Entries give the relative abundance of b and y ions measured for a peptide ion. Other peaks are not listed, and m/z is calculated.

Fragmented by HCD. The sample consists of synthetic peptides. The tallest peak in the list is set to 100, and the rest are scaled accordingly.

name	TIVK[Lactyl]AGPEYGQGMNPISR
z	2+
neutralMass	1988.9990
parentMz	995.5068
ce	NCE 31
175.119 42 <y1>, 215.139 77 <b2>, 262.151 18 <y2>
314.207 23 <b3>, 375.235 2 <y3>, 472.288 42 <y4>
480.240 6 <y9++>, 514.324 15 <b4>, 585.361 7 <b5>
586.331 18 <y5>, 642.382 1 <b6>, 674.819 10 <y12++>
703.330 12 <y13++>, 717.371 1 <y6>, 774.393 26 <y7>
838.907 12 <y15++>, 864.935 8 <b16++>, 888.441 6 <y16++>
902.451 9 <y8>, 959.473 42 <y9>, 1122.536 25 <y10>
1251.579 4 <y11>, 1348.631 44 <y12>, 1405.653 100 <y13>
1476.690 55 <y14>, 1676.806 14 <y15>, 1775.875 4 <y16>
$$$$

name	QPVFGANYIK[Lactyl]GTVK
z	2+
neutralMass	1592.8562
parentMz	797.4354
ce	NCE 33
147.113 38 <y1>, 226.119 9 <b2>, 246.181 19 <y2>
325.187 21 <b3>, 347.229 48 <y3>, 404.250 54 <y4>
533.301 47 <y9++>, 604.366 69 <y5>, 635.346 3 <y11++>
717.451 39 <y6>, 733.406 4 <y13++>, 877.420 2 <b8>
880.514 30 <y7>, 990.504 7 <b9>, 994.557 45 <y8>
1065.594 27 <y9>, 1122.615 100 <y10>, 1269.684 46 <y11>
1368.752 22 <y12>, 1447.758 2 <b13>
$$$$

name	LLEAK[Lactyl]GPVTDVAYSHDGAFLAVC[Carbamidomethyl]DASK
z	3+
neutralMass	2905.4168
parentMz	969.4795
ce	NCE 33
147.113 13 <y1>, 227.175 100 <b2>, 234.145 20 <y2>
305.182 29 <y3>, 356.218 53 <b3>, 420.209 25 <y4>
427.255 24 <b4>, 627.371 13 <b5>, 684.393 5 <b6>
863.429 1 <y8>, 948.971 2 <b18++>, 1138.556 8 <y11>
1140.534 53 <y22++>
$$$$